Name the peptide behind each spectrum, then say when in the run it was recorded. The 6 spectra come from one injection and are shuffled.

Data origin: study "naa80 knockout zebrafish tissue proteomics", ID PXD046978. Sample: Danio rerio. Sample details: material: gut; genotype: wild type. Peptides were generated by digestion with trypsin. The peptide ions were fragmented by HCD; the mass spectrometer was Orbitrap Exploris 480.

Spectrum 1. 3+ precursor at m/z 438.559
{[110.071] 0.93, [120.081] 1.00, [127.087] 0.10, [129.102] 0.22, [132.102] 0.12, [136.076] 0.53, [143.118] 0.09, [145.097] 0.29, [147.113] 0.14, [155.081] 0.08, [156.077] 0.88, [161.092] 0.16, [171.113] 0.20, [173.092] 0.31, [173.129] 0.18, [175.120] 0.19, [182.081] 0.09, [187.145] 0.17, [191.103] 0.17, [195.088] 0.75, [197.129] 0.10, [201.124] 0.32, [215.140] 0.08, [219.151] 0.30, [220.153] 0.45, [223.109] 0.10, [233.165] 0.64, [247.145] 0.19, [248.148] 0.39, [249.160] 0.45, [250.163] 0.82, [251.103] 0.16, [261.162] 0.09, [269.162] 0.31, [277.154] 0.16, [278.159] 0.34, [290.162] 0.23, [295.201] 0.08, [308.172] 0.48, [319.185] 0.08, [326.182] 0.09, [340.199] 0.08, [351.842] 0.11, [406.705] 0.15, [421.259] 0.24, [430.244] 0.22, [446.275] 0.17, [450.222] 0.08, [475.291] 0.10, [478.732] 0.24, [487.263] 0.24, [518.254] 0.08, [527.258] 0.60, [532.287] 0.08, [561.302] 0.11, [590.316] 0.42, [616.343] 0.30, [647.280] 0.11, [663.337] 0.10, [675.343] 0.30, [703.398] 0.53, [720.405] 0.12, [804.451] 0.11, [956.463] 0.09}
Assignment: FIPGSHNDGITR
Confidence: 99%
Labelled peaks:
{[110.071] 0.93 = Imm-H, [120.081] 1.00 = Imm-F, [127.087] 0.10 = unassigned, [129.102] 0.22 = unassigned, [132.102] 0.12 = unassigned, [136.076] 0.53 = unassigned, [143.118] 0.09 = unassigned, [145.097] 0.29 = unassigned, [147.113] 0.14 = unassigned, [155.081] 0.08 = unassigned, [156.077] 0.88 = unassigned, [161.092] 0.16 = unassigned, [171.113] 0.20 = unassigned, [173.092] 0.31 = unassigned, [173.129] 0.18 = unassigned, [175.120] 0.19 = y1, [182.081] 0.09 = unassigned, [187.145] 0.17 = unassigned, [191.103] 0.17 = unassigned, [195.088] 0.75 = unassigned, [197.129] 0.10 = unassigned, [201.124] 0.32 = unassigned, [215.140] 0.08 = unassigned, [219.151] 0.30 = unassigned, [220.153] 0.45 = unassigned, [223.109] 0.10 = unassigned, [233.165] 0.64 = a2, [247.145] 0.19 = unassigned, [248.148] 0.39 = unassigned, [249.160] 0.45 = unassigned, [250.163] 0.82 = unassigned, [251.103] 0.16 = unassigned, [261.162] 0.09 = b2, [269.162] 0.31 = unassigned, [277.154] 0.16 = unassigned, [278.159] 0.34 = unassigned, [290.162] 0.23 = unassigned, [295.201] 0.08 = unassigned, [308.172] 0.48 = unassigned, [319.185] 0.08 = unassigned, [326.182] 0.09 = unassigned, [340.199] 0.08 = b3-H2O, [351.842] 0.11 = y10+++, [406.705] 0.15 = y7++, [421.259] 0.24 = unassigned, [430.244] 0.22 = unassigned, [446.275] 0.17 = y4, [450.222] 0.08 = y8++, [475.291] 0.10 = unassigned, [478.732] 0.24 = y9++, [487.263] 0.24 = unassigned, [518.254] 0.08 = y10-H2O++, [527.258] 0.60 = y10++, [532.287] 0.08 = unassigned, [561.302] 0.11 = y5, [590.316] 0.42 = unassigned, [616.343] 0.30 = unassigned, [647.280] 0.11 = unassigned, [663.337] 0.10 = unassigned, [675.343] 0.30 = y6, [703.398] 0.53 = unassigned, [720.405] 0.12 = unassigned, [804.451] 0.11 = unassigned, [956.463] 0.09 = y9}
Retention time: 31.5 min

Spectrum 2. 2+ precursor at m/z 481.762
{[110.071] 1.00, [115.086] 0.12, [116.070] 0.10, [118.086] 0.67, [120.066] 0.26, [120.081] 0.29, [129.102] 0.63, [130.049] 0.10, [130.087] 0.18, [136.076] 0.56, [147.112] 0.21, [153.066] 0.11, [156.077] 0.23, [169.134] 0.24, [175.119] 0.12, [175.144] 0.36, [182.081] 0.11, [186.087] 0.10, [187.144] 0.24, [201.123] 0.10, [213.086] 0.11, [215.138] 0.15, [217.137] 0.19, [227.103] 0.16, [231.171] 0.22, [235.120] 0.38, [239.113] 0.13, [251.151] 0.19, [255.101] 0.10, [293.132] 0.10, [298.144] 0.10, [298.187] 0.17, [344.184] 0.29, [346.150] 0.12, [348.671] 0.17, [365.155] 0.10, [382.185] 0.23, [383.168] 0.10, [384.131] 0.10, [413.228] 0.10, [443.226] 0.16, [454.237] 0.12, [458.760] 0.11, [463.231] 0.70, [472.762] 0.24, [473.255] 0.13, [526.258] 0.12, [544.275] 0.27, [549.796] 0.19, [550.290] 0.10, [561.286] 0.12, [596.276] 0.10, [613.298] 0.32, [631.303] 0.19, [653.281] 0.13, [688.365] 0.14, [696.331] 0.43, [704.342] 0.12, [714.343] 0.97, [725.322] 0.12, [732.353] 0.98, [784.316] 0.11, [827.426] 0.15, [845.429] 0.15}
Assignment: KQDATSTIV
Confidence: 99%
Labelled peaks:
{[110.071] 1.00 = unassigned, [115.086] 0.12 = unassigned, [116.070] 0.10 = unassigned, [118.086] 0.67 = y1, [120.066] 0.26 = unassigned, [120.081] 0.29 = unassigned, [129.102] 0.63 = unassigned, [130.049] 0.10 = unassigned, [130.087] 0.18 = unassigned, [136.076] 0.56 = unassigned, [147.112] 0.21 = unassigned, [153.066] 0.11 = unassigned, [156.077] 0.23 = unassigned, [169.134] 0.24 = unassigned, [175.119] 0.12 = unassigned, [175.144] 0.36 = unassigned, [182.081] 0.11 = unassigned, [186.087] 0.10 = unassigned, [187.144] 0.24 = unassigned, [201.123] 0.10 = unassigned, [213.086] 0.11 = unassigned, [215.138] 0.15 = unassigned, [217.137] 0.19 = unassigned, [227.103] 0.16 = unassigned, [231.171] 0.22 = y2, [235.120] 0.38 = unassigned, [239.113] 0.13 = unassigned, [251.151] 0.19 = unassigned, [255.101] 0.10 = unassigned, [293.132] 0.10 = unassigned, [298.144] 0.10 = unassigned, [298.187] 0.17 = unassigned, [344.184] 0.29 = unassigned, [346.150] 0.12 = unassigned, [348.671] 0.17 = unassigned, [365.155] 0.10 = unassigned, [382.185] 0.23 = unassigned, [383.168] 0.10 = unassigned, [384.131] 0.10 = unassigned, [413.228] 0.10 = unassigned, [443.226] 0.16 = b4, [454.237] 0.12 = unassigned, [458.760] 0.11 = unassigned, [463.231] 0.70 = unassigned, [472.762] 0.24 = precursor-H2O++, [473.255] 0.13 = precursor-NH3++, [526.258] 0.12 = b5-H2O, [544.275] 0.27 = b5, [549.796] 0.19 = unassigned, [550.290] 0.10 = unassigned, [561.286] 0.12 = unassigned, [596.276] 0.10 = unassigned, [613.298] 0.32 = b6-H2O, [631.303] 0.19 = b6, [653.281] 0.13 = unassigned, [688.365] 0.14 = unassigned, [696.331] 0.43 = unassigned, [704.342] 0.12 = unassigned, [714.343] 0.97 = b7-H2O, [725.322] 0.12 = unassigned, [732.353] 0.98 = b7, [784.316] 0.11 = unassigned, [827.426] 0.15 = b8-H2O, [845.429] 0.15 = b8}
Retention time: 31.0 min

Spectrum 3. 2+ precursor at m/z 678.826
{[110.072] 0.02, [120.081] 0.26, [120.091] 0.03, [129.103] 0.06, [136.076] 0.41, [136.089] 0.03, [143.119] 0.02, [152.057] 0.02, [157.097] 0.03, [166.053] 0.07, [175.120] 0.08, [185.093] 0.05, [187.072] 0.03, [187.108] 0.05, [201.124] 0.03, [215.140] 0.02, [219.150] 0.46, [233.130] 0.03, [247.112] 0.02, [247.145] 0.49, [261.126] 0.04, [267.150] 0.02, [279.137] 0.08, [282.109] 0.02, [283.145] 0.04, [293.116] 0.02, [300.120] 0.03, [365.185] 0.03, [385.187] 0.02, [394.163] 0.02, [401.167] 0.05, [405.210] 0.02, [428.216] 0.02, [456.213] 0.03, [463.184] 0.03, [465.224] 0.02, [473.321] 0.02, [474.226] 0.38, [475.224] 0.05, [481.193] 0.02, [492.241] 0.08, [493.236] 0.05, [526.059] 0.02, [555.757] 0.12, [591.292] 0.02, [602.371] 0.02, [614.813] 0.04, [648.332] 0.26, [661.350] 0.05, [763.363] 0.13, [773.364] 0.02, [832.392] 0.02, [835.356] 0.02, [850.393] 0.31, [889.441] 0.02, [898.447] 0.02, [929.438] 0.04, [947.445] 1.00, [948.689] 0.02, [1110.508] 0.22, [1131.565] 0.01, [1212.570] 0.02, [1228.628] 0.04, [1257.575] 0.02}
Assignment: VFYPSDGVSTER
Confidence: 99%
Labelled peaks:
{[110.072] 0.02 = unassigned, [120.081] 0.26 = Imm-F, [120.091] 0.03 = unassigned, [129.103] 0.06 = GV-CO internal, [136.076] 0.41 = Imm-Y, [136.089] 0.03 = unassigned, [143.119] 0.02 = unassigned, [152.057] 0.02 = unassigned, [157.097] 0.03 = GV internal, [166.053] 0.07 = unassigned, [175.120] 0.08 = y1, [185.093] 0.05 = PS internal, [187.072] 0.03 = unassigned, [187.108] 0.05 = VS internal, [201.124] 0.03 = unassigned, [215.140] 0.02 = unassigned, [219.150] 0.46 = a2, [233.130] 0.03 = YP-CO internal, [247.112] 0.02 = unassigned, [247.145] 0.49 = b2, [261.126] 0.04 = YP internal, [267.150] 0.02 = unassigned, [279.137] 0.08 = unassigned, [282.109] 0.02 = PSD-H2O internal, [283.145] 0.04 = unassigned, [293.116] 0.02 = unassigned, [300.120] 0.03 = PSD internal, [365.185] 0.03 = unassigned, [385.187] 0.02 = unassigned, [394.163] 0.02 = unassigned, [401.167] 0.05 = unassigned, [405.210] 0.02 = y3, [428.216] 0.02 = unassigned, [456.213] 0.03 = PSDGV internal, [463.184] 0.03 = YPSD internal, [465.224] 0.02 = y9-H2O++, [473.321] 0.02 = unassigned, [474.226] 0.38 = y9++, [475.224] 0.05 = unassigned, [481.193] 0.02 = unassigned, [492.241] 0.08 = y4, [493.236] 0.05 = unassigned, [526.059] 0.02 = unassigned, [555.757] 0.12 = y10++, [591.292] 0.02 = unassigned, [602.371] 0.02 = unassigned, [614.813] 0.04 = unassigned, [648.332] 0.26 = y6, [661.350] 0.05 = unassigned, [763.363] 0.13 = y7, [773.364] 0.02 = unassigned, [832.392] 0.02 = unassigned, [835.356] 0.02 = unassigned, [850.393] 0.31 = y8, [889.441] 0.02 = unassigned, [898.447] 0.02 = unassigned, [929.438] 0.04 = y9-H2O, [947.445] 1.00 = y9, [948.689] 0.02 = unassigned, [1110.508] 0.22 = y10, [1131.565] 0.01 = unassigned, [1212.570] 0.02 = unassigned, [1228.628] 0.04 = unassigned, [1257.575] 0.02 = y11}
Retention time: 52.4 min

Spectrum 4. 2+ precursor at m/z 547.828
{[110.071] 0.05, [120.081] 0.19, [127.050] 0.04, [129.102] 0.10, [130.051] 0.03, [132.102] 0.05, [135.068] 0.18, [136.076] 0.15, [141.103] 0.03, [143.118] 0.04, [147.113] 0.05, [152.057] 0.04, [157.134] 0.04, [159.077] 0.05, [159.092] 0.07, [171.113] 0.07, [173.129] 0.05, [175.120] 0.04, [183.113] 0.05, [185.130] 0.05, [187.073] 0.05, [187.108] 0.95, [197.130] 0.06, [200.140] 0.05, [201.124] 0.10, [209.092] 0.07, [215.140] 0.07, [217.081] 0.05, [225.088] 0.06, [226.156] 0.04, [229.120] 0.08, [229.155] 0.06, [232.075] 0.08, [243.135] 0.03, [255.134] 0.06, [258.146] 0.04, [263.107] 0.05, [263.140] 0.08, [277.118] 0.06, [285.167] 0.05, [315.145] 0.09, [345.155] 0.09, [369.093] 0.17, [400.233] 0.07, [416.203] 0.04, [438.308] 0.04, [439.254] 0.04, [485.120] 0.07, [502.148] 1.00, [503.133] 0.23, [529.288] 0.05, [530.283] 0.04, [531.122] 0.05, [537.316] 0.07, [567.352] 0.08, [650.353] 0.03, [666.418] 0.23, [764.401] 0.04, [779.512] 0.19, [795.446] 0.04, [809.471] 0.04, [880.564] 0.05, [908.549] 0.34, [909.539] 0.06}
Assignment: KPVIEVIEPA
Confidence: 99%
Labelled peaks:
{[110.071] 0.05 = unassigned, [120.081] 0.19 = unassigned, [127.050] 0.04 = unassigned, [129.102] 0.10 = unassigned, [130.051] 0.03 = unassigned, [132.102] 0.05 = unassigned, [135.068] 0.18 = unassigned, [136.076] 0.15 = unassigned, [141.103] 0.03 = unassigned, [143.118] 0.04 = unassigned, [147.113] 0.05 = unassigned, [152.057] 0.04 = unassigned, [157.134] 0.04 = unassigned, [159.077] 0.05 = unassigned, [159.092] 0.07 = unassigned, [171.113] 0.07 = unassigned, [173.129] 0.05 = unassigned, [175.120] 0.04 = unassigned, [183.113] 0.05 = unassigned, [185.130] 0.05 = unassigned, [187.073] 0.05 = unassigned, [187.108] 0.95 = y2, [197.130] 0.06 = unassigned, [200.140] 0.05 = unassigned, [201.124] 0.10 = unassigned, [209.092] 0.07 = unassigned, [215.140] 0.07 = unassigned, [217.081] 0.05 = unassigned, [225.088] 0.06 = unassigned, [226.156] 0.04 = b2, [229.120] 0.08 = unassigned, [229.155] 0.06 = unassigned, [232.075] 0.08 = unassigned, [243.135] 0.03 = unassigned, [255.134] 0.06 = unassigned, [258.146] 0.04 = unassigned, [263.107] 0.05 = unassigned, [263.140] 0.08 = unassigned, [277.118] 0.06 = unassigned, [285.167] 0.05 = unassigned, [315.145] 0.09 = unassigned, [345.155] 0.09 = unassigned, [369.093] 0.17 = unassigned, [400.233] 0.07 = unassigned, [416.203] 0.04 = unassigned, [438.308] 0.04 = b4, [439.254] 0.04 = PVIE internal, [485.120] 0.07 = unassigned, [502.148] 1.00 = unassigned, [503.133] 0.23 = unassigned, [529.288] 0.05 = unassigned, [530.283] 0.04 = unassigned, [531.122] 0.05 = unassigned, [537.316] 0.07 = unassigned, [567.352] 0.08 = b5, [650.353] 0.03 = unassigned, [666.418] 0.23 = b6, [764.401] 0.04 = unassigned, [779.512] 0.19 = b7, [795.446] 0.04 = unassigned, [809.471] 0.04 = unassigned, [880.564] 0.05 = unassigned, [908.549] 0.34 = b8, [909.539] 0.06 = unassigned}
Retention time: 72.0 min

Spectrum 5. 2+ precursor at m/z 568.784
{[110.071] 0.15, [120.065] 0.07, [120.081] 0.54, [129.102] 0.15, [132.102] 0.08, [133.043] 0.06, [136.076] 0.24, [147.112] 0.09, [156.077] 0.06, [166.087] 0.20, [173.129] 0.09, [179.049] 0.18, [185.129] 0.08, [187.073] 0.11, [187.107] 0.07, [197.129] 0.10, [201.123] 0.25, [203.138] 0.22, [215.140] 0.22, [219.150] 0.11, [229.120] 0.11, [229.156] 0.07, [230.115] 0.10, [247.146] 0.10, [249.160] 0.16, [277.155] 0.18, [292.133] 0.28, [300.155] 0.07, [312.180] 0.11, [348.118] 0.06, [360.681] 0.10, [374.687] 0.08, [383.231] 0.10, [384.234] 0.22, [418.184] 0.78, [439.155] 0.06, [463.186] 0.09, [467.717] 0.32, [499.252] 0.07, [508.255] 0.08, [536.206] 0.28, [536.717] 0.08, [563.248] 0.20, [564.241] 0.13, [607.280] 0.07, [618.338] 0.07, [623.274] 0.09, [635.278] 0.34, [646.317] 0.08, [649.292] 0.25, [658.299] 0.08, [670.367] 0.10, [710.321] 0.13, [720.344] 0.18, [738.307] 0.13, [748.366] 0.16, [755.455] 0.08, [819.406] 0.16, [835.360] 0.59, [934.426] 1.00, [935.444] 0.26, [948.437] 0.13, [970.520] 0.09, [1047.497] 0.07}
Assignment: VPDDHAIADLA
Confidence: 99%
Labelled peaks:
{[110.071] 0.15 = Imm-H, [120.065] 0.07 = unassigned, [120.081] 0.54 = unassigned, [129.102] 0.15 = unassigned, [132.102] 0.08 = unassigned, [133.043] 0.06 = unassigned, [136.076] 0.24 = unassigned, [147.112] 0.09 = unassigned, [156.077] 0.06 = unassigned, [166.087] 0.20 = unassigned, [173.129] 0.09 = unassigned, [179.049] 0.18 = unassigned, [185.129] 0.08 = y2-H2O, [187.073] 0.11 = unassigned, [187.107] 0.07 = unassigned, [197.129] 0.10 = b2, [201.123] 0.25 = unassigned, [203.138] 0.22 = y2, [215.140] 0.22 = unassigned, [219.150] 0.11 = unassigned, [229.120] 0.11 = unassigned, [229.156] 0.07 = unassigned, [230.115] 0.10 = unassigned, [247.146] 0.10 = unassigned, [249.160] 0.16 = unassigned, [277.155] 0.18 = unassigned, [292.133] 0.28 = unassigned, [300.155] 0.07 = y3-H2O, [312.180] 0.11 = unassigned, [348.118] 0.06 = unassigned, [360.681] 0.10 = unassigned, [374.687] 0.08 = b7++, [383.231] 0.10 = unassigned, [384.234] 0.22 = unassigned, [418.184] 0.78 = unassigned, [439.155] 0.06 = DDHA internal, [463.186] 0.09 = unassigned, [467.717] 0.32 = b9++, [499.252] 0.07 = unassigned, [508.255] 0.08 = unassigned, [536.206] 0.28 = unassigned, [536.717] 0.08 = unassigned, [563.248] 0.20 = unassigned, [564.241] 0.13 = b5, [607.280] 0.07 = a6, [618.338] 0.07 = unassigned, [623.274] 0.09 = unassigned, [635.278] 0.34 = b6, [646.317] 0.08 = unassigned, [649.292] 0.25 = PDDHAI internal, [658.299] 0.08 = unassigned, [670.367] 0.10 = unassigned, [710.321] 0.13 = unassigned, [720.344] 0.18 = unassigned, [738.307] 0.13 = unassigned, [748.366] 0.16 = b7, [755.455] 0.08 = unassigned, [819.406] 0.16 = b8, [835.360] 0.59 = unassigned, [934.426] 1.00 = b9, [935.444] 0.26 = unassigned, [948.437] 0.13 = unassigned, [970.520] 0.09 = unassigned, [1047.497] 0.07 = b10}
Retention time: 73.0 min

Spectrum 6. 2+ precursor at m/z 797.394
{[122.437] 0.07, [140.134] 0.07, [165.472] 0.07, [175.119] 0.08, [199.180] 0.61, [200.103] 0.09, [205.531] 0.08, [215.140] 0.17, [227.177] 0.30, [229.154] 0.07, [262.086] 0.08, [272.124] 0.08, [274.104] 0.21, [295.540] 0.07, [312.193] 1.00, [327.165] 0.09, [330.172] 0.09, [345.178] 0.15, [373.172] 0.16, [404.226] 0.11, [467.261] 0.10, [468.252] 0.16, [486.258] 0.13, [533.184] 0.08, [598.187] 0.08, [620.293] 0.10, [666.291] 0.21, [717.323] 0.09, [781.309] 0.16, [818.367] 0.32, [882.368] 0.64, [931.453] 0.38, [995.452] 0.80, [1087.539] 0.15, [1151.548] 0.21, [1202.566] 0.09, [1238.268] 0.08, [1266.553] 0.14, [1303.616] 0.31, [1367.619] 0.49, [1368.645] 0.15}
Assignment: IITDGVITDM[+15.9949]DQTR
Confidence: 99%
Labelled peaks:
{[122.437] 0.07 = unassigned, [140.134] 0.07 = unassigned, [165.472] 0.07 = unassigned, [175.119] 0.08 = y1, [199.180] 0.61 = a2, [200.103] 0.09 = unassigned, [205.531] 0.08 = unassigned, [215.140] 0.17 = IT internal, [227.177] 0.30 = b2, [229.154] 0.07 = unassigned, [262.086] 0.08 = unassigned, [272.124] 0.08 = DGV internal, [274.104] 0.21 = TDG internal, [295.540] 0.07 = unassigned, [312.193] 1.00 = unassigned, [327.165] 0.09 = unassigned, [330.172] 0.09 = unassigned, [345.178] 0.15 = unassigned, [373.172] 0.16 = TDGV internal, [404.226] 0.11 = y3, [467.261] 0.10 = unassigned, [468.252] 0.16 = unassigned, [486.258] 0.13 = unassigned, [533.184] 0.08 = unassigned, [598.187] 0.08 = unassigned, [620.293] 0.10 = unassigned, [666.291] 0.21 = y5, [717.323] 0.09 = y6-CH4SO, [781.309] 0.16 = y6, [818.367] 0.32 = y7-CH4SO, [882.368] 0.64 = y7, [931.453] 0.38 = y8-CH4SO, [995.452] 0.80 = y8, [1087.539] 0.15 = y10-CH4SO, [1151.548] 0.21 = y10, [1202.566] 0.09 = y11-CH4SO, [1238.268] 0.08 = unassigned, [1266.553] 0.14 = y11, [1303.616] 0.31 = y12-CH4SO, [1367.619] 0.49 = y12, [1368.645] 0.15 = unassigned}
Retention time: 64.2 min